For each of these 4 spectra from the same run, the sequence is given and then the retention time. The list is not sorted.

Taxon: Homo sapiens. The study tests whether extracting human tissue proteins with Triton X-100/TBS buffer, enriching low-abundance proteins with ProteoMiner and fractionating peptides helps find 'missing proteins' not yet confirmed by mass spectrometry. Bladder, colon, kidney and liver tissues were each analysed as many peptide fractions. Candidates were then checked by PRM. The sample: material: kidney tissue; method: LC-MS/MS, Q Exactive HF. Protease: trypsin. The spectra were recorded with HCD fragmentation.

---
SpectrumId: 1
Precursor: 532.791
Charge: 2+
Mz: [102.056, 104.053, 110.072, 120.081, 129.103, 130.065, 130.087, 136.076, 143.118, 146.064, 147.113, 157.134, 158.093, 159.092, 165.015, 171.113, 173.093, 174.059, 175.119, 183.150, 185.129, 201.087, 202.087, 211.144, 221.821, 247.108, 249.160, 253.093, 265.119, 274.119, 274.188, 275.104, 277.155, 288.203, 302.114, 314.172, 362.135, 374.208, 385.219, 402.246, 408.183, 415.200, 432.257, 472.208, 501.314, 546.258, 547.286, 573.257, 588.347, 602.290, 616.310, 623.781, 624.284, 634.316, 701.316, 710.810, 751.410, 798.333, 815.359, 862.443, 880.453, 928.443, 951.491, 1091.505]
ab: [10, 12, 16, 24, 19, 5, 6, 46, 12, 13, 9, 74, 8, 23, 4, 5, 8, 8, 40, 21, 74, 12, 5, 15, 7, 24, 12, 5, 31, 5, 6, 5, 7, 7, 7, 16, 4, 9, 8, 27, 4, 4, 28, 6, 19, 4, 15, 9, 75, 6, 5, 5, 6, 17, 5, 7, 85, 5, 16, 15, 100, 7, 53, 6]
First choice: LAEYSVNIR
Estimated probability: 0.99
Annotated peaks: 880.453 y7, 751.410 y6, 588.347 y5, 185.129 b2, 157.134 a2, 951.491 y8, 136.076 imm. Y, 175.119 y1, 402.246 y3, 501.314 y4, 314.172 b3, 862.443 y7-H2O, 201.087 internal-AE, 102.056 imm. E, 385.219 y3-NH3, 173.093 internal-AE-CO, 158.093 y1-NH3, 288.203 y2, 546.258 b5-H2O
RT (min): 44.7

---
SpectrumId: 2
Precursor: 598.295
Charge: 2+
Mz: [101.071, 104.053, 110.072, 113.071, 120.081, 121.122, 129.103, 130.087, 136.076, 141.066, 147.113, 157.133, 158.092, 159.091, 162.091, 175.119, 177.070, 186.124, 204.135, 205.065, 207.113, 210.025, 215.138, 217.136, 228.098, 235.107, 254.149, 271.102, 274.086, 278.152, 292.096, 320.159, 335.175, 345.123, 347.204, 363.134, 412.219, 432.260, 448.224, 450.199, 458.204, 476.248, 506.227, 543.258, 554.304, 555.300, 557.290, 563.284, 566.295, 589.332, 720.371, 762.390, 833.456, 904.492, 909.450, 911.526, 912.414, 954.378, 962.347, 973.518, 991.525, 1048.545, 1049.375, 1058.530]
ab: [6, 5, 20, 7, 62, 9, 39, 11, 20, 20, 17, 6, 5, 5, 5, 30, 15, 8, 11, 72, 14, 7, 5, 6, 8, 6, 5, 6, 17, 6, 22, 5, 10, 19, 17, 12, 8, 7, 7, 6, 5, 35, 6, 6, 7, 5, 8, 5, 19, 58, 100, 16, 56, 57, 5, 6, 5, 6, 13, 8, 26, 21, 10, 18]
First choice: M(+15.99)GSALMIETAR
Estimated probability: 0.99
Annotated peaks: 720.371 y6, 205.065 b2, 589.332 y5, 904.492 y8, 833.456 y7, 476.248 y4, 175.119 y1, 991.525 y9, 292.096 b3, 1048.545 y10, 141.066 b2-CH4SO, 566.295 prec-CH4SO^2+, 345.123 b4-H2O, 274.086 b3-H2O, 347.204 y3, 177.070 a2, 363.134 b4, 228.098 b3-CH4SO, 973.518 y9-H2O, 412.219 b5-CH4SO, 543.258 b6-CH4SO, 104.053 imm. M, 158.092 y1-NH3, 458.204 b5-H2O
RT (min): 43.9

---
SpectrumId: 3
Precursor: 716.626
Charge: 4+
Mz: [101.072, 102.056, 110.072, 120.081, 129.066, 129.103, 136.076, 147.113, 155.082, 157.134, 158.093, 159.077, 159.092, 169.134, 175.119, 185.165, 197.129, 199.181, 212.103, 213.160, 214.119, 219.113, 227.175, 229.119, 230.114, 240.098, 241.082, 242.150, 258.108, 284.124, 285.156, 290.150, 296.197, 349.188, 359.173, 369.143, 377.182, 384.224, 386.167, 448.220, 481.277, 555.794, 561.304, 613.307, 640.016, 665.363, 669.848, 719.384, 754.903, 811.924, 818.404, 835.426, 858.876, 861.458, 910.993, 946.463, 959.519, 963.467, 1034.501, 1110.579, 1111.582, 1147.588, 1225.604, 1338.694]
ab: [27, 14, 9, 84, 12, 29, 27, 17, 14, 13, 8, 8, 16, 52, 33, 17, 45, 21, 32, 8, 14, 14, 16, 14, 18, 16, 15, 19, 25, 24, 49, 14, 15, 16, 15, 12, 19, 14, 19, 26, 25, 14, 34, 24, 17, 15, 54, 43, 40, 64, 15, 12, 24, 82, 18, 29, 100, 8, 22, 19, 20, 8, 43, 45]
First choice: ASAFALQEQPVVNAVIDDTTKEVVYR
Estimated probability: 0.99
Annotated peaks: 959.519 y17^2+, 120.081 imm. F, 861.458 y15^2+, 811.924 y14^2+, 669.848 y11^2+, 169.134 internal-PV-CO, 285.156 internal-VNA, 197.129 internal-PV, 1338.694 y11, 1225.604 y10, 719.384 y12^2+, 754.903 y13^2+, 561.304 b6, 175.119 y1, 212.103 b3-H2O, 946.463 b9, 136.076 imm. Y, 101.072 imm. Q, 448.220 b5, 481.277 internal-PVVNA, 258.108 internal-QE, 613.307 y10^2+, 1111.582 y9 M+1, 377.182 b4, 386.167 internal-QEQ, 242.150 internal-LQ, 1110.579 y9, 230.114 b3, 910.993 y16^2+, 185.165 internal-VI-CO, 640.016 y17^3+, 240.098 internal-QE-H2O, 349.188 a4, 818.404 b8, 296.197 internal-PVV, 665.363 y5, 359.173 b4-H2O, 555.794 y9^2+, 214.119 internal-VN, 102.056 imm. E, 290.150 internal-AFA, 384.224 internal-VVNA, 219.113 internal-AF, 229.119 internal-ID, 159.077 b2, 158.093 y1-NH3, 213.160 internal-VI
RT (min): 98.0

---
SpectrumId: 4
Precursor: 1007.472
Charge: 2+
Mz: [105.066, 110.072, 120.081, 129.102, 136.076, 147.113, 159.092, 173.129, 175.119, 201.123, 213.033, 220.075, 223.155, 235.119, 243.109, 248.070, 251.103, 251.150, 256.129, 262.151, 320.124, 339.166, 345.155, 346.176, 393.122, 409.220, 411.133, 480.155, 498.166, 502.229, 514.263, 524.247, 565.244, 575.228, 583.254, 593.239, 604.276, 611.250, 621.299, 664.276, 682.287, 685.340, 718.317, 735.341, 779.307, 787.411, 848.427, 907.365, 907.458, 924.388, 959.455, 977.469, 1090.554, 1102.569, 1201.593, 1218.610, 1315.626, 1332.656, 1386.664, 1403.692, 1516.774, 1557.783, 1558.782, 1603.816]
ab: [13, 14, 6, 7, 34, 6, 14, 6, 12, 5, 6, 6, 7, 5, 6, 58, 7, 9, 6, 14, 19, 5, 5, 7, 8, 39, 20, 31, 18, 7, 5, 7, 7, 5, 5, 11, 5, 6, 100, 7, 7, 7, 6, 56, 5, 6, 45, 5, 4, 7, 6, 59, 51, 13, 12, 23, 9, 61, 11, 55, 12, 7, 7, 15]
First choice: SC(+57.02)YSLANQLELNPDFSR
Estimated probability: 0.99
Annotated peaks: 621.299 y5, 1332.656 y11, 977.469 y8, 248.070 b2, 735.341 y6, 1403.692 y12, 1090.554 y9, 848.427 y7, 409.220 y3, 136.076 imm. Y, 480.155 b4-H2O, 1218.610 y10, 411.133 b3, 498.166 b4, 1603.816 y14, 262.151 y2, 1516.774 y13, 175.119 y1, 1201.593 y10-NH3, 593.239 b5-H2O, 1386.664 y12-NH3, 1315.626 y11-NH3, 393.122 b3-H2O, 664.276 b6-H2O, 251.103 internal-YS, 524.247 y4, 924.388 b8, 682.287 b6, 611.250 b5, 120.081 imm. F, 220.075 a2, 718.317 y6-NH3, 173.129 internal-SL-CO, 959.455 y8-H2O, 243.109 internal-NQ, 201.123 internal-SL, 779.307 b7-NH3, 583.254 a5, 907.365 b8-NH3, 604.276 y5-NH3
RT (min): 74.1